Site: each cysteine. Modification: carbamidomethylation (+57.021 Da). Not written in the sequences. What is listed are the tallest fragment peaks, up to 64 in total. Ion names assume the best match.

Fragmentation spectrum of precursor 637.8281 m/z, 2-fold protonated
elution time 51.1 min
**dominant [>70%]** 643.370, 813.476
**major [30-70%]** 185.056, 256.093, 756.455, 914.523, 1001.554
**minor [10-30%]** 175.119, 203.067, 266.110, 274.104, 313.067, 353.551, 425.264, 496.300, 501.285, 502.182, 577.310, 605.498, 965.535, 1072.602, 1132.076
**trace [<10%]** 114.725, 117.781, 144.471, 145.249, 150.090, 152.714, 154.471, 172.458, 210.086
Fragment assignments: y7 = 813.476, y5 = 643.370, b3-H2O = 256.093, y8 = 914.523, y9 = 1001.554, y6 = 756.455, b2-H2O = 185.056, b2 = 203.067, y10 = 1072.602, y4 = 496.300, y1 = 175.119, y3 = 425.264, y9 2+ = 501.285, b3 = 274.104
First choice: DSASTGLFAHIR
Certainty: secure
Next best: none in contention
Modifications: none
Monoisotopic mass: 1273.6415 Da
Precursor error: +0.1 ppm
Backbone bonds with an ion: 9 of 11
Species: Plasmodium berghei
Observed mass: 1273.642 Da
Residues the ladder does not order: D1-S2, H10-I11

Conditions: Species sampled: Plasmodium berghei ANKA. Conditions of this sample: strain: ANKA. Protease: trypsin. MS used: Orbitrap Fusion Lumos.